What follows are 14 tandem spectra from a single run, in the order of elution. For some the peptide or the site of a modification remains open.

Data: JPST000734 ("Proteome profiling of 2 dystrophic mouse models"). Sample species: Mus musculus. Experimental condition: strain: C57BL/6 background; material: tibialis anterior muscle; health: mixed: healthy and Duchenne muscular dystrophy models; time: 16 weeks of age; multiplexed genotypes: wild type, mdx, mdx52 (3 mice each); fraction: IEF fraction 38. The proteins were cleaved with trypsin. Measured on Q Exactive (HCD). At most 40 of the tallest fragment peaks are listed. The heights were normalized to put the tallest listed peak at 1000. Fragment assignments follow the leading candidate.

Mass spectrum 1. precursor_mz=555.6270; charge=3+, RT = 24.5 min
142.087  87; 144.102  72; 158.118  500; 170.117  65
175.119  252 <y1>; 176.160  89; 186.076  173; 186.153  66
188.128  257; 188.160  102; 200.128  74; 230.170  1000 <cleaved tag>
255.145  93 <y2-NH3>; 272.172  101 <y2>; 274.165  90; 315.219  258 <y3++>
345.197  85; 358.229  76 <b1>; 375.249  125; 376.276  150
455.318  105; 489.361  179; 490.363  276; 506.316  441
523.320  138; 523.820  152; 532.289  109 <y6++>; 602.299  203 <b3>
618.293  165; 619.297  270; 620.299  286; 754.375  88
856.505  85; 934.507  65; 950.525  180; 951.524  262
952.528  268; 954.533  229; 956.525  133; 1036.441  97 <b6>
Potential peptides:
1. (tmt)-QEDEW(kyn)DK(tmt)PR - fairly high

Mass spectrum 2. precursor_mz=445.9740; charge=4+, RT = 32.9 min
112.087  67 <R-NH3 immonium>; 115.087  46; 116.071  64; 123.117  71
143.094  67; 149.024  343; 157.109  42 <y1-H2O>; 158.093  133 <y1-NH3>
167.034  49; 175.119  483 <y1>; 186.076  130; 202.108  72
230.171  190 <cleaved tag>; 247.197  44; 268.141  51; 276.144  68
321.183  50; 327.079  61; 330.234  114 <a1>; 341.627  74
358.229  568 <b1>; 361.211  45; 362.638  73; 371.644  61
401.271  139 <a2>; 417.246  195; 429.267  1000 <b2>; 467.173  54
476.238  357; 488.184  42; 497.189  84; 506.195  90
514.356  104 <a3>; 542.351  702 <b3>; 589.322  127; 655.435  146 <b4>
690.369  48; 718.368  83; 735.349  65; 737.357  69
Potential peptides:
1. (tmt)-QALIAPGDTESQQR, carrying a calcium ion in place of two protons (+37.947 Da) at an undetermined site - low

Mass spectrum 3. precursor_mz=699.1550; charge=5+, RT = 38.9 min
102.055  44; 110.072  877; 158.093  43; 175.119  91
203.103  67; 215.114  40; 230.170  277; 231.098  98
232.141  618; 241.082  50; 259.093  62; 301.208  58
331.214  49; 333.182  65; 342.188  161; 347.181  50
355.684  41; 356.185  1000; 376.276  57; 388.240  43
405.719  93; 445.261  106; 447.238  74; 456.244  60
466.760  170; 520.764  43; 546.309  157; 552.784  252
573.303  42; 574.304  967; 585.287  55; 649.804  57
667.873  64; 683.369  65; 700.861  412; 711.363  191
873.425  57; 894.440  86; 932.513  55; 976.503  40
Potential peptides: not identified

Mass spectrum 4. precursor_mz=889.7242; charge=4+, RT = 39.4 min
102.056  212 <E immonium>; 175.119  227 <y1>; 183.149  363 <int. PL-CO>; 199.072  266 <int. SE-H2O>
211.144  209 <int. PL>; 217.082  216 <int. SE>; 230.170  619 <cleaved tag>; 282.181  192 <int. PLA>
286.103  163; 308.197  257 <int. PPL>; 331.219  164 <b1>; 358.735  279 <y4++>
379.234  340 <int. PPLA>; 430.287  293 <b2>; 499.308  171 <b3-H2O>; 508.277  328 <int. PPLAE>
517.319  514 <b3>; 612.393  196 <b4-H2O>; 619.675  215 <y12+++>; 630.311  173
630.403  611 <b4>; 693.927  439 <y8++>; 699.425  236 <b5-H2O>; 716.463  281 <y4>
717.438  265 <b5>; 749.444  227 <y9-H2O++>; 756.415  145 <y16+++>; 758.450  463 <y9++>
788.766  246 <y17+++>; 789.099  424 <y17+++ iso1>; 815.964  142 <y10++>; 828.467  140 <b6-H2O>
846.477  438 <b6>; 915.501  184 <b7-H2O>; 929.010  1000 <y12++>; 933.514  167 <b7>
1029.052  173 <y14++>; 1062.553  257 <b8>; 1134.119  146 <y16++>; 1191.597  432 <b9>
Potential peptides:
1. (tmt)-TVSISESEEPPLAEPEDEPSK(tmt)EPSK(tmt)R isolated at M+1 - high

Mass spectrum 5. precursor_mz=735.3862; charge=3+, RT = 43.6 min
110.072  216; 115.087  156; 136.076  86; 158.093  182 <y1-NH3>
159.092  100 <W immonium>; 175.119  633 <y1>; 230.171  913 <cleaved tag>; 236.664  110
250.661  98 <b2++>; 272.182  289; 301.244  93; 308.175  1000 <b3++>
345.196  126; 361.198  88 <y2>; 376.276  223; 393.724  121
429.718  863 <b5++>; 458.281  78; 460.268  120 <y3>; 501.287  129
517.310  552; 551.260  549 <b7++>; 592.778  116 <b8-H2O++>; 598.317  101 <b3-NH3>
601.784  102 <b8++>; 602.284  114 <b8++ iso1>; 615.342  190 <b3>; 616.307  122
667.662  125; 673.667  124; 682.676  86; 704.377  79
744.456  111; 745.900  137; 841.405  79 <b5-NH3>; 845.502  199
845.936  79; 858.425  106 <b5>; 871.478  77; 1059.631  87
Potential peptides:
1. (tmt)-RNDQDQDTITGLRVWR isolated at M+2 - medium
2. (tmt)-RNDQDQ(deam)DTITGLRVWR isolated at M+1 - very low
The extra dalton could be deamidation or an isotope peak.

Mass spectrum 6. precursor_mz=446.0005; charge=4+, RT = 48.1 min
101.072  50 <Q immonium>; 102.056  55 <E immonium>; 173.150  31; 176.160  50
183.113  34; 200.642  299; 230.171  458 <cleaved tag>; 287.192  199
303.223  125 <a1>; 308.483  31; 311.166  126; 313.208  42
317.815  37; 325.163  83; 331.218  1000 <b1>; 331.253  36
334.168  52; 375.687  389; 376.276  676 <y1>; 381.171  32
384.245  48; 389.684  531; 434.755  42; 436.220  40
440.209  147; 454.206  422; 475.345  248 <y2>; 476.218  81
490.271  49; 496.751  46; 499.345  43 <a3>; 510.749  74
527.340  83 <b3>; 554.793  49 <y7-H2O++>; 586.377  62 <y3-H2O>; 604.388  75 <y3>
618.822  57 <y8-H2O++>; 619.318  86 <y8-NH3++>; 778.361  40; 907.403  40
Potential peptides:
1. (tmt)-TPVQEEIIEVK(tmt) with a calcium ion in place of two protons (+37.947 Da); the site is not settled - fairly high

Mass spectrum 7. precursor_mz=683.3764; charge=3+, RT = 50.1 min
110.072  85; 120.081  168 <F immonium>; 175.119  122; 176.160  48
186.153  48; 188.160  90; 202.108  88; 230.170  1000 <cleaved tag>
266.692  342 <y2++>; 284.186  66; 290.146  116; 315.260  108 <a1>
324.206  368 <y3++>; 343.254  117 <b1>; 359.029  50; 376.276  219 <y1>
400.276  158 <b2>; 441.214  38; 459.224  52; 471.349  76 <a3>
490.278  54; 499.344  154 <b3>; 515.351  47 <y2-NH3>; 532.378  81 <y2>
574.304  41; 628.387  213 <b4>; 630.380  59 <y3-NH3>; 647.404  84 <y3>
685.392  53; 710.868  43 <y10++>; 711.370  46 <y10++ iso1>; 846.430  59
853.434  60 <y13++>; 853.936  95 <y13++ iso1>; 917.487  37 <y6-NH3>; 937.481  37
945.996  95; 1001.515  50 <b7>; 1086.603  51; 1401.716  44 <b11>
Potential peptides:
1. (tmt)-LGVEFD(-h2o)EITADDRK(tmt) - medium
2. (tmt)-LGVEFDE(-h2o)ITADDRK(tmt) - very low
Same sequence; the site is what is uncertain.

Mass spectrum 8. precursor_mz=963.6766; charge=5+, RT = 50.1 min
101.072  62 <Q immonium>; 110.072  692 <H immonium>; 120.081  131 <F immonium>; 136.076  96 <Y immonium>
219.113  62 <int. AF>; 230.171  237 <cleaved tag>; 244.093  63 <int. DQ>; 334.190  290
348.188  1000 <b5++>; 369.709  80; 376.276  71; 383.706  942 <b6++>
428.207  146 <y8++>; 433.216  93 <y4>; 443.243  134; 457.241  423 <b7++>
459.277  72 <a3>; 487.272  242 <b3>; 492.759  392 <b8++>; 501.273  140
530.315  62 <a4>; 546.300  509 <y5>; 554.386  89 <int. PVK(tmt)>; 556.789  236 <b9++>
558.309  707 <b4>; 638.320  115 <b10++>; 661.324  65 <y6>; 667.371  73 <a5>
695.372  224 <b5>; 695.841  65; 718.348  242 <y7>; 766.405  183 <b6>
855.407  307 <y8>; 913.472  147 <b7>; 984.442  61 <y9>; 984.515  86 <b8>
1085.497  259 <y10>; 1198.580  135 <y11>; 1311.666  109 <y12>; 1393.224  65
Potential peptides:
1. (tmt)-EGAAHAFAQYNM(ox)DQFTPVK(tmt)IEGYDDQVLITEHGDLGNSR isolated at M+3 - low
2. (tmt)-EGAAHAFAQYN(deam)M(ox)DQFTPVK(tmt)IEGYDDQVLITEHGDLGNSR isolated at M+2 - very low
3. (tmt)-EGAAHAFAQYNMDQFTP(ox)VK(tmt)IEGYDDQVLITEHGDLGNSR isolated at M+3 - very low

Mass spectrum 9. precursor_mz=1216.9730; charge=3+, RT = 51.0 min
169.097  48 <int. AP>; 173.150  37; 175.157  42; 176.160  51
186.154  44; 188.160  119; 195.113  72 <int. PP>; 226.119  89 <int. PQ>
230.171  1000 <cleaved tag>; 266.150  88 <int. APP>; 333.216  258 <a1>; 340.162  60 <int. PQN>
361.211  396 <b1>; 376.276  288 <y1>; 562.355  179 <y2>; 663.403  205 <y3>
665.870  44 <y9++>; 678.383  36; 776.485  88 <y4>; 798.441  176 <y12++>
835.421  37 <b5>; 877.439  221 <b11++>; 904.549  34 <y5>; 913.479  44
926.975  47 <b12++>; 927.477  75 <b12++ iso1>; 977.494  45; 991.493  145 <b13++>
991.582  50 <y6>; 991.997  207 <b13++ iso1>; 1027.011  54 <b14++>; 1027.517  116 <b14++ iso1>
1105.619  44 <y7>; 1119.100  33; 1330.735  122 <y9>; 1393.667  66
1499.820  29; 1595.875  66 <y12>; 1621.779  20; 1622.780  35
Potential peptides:
1. (tmt)-MPTFESEETK(tmt)DVEAPPAPQNSQLTWK(tmt) isolated at M+1 - high

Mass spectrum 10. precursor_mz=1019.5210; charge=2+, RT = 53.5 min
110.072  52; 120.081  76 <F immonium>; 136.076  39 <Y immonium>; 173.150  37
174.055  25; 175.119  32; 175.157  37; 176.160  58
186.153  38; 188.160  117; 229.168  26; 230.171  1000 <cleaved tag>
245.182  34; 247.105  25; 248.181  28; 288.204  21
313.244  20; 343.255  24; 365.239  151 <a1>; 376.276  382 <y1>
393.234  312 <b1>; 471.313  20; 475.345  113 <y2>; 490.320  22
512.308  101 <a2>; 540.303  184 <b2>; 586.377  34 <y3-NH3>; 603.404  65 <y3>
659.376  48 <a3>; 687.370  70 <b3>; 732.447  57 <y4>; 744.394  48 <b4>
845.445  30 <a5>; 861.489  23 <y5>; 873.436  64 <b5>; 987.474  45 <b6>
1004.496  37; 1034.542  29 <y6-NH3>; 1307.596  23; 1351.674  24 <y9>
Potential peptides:
1. (tmt)-YFFGENW(kyn)EEQVK(tmt) - fairly high

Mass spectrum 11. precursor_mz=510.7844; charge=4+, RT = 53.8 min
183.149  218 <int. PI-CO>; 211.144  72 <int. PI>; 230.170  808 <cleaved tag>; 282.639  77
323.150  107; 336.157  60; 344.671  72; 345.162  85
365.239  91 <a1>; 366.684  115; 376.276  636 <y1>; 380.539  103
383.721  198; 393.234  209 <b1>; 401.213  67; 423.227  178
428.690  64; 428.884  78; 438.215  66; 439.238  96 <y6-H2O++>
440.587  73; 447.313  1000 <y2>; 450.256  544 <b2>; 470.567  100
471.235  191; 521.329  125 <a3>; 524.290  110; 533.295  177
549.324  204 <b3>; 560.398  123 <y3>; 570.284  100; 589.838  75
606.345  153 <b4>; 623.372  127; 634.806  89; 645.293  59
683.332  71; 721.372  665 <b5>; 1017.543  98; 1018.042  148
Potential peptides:
1. (tmt)-YGVGDPILTEPAIAK(tmt) with a calcium ion in place of two protons (+37.947 Da) (unlocalised) - fairly high

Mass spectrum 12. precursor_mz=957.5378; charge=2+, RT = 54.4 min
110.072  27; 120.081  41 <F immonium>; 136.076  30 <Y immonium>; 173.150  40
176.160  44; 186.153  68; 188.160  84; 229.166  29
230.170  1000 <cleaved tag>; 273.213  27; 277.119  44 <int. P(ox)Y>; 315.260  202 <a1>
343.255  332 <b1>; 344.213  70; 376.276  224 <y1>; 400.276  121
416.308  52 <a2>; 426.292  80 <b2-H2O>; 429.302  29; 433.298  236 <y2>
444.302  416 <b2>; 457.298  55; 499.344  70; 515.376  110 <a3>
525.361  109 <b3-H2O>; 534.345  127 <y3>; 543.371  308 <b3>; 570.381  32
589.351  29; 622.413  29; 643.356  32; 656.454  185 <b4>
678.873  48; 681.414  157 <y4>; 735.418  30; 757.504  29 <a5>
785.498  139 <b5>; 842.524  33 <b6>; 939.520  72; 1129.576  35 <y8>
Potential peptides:
1. (tmt)-LTVLEGDP(ox)YFTGK(tmt) - medium

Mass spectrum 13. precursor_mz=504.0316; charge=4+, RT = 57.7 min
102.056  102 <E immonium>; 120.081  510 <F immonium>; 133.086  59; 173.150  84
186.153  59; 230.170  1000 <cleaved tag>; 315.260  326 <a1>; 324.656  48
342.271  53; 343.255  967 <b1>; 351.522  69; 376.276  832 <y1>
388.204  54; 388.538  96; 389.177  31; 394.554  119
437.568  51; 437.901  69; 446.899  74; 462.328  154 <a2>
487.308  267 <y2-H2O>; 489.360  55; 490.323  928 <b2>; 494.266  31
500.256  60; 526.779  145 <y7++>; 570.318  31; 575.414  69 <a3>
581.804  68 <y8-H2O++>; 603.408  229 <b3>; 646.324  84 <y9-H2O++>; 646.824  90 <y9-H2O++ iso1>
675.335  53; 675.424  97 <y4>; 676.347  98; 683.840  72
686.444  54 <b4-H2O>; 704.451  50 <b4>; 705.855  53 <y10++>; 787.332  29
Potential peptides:
1. (tmt)-IFLTEQPLEGLEK(tmt) with a calcium ion in place of two protons (+37.947 Da) (unlocalised) - fairly high

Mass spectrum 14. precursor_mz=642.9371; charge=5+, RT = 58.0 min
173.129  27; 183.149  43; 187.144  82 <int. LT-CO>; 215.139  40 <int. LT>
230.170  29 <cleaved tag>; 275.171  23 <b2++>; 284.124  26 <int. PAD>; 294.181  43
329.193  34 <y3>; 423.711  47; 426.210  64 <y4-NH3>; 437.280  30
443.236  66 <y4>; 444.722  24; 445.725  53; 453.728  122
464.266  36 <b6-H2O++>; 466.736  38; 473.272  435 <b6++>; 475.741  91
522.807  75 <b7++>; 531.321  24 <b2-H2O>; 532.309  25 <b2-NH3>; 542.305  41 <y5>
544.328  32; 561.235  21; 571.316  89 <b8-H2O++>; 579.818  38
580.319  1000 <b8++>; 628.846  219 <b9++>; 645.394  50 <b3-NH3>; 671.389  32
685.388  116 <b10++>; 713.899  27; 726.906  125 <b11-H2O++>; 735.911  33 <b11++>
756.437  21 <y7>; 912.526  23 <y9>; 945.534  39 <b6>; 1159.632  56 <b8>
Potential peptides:
1. (tmt)-YRIPADVDPLTITSSLSSDGVLTVNGPR + a calcium ion in place of two protons (+37.947 Da) (site open) - low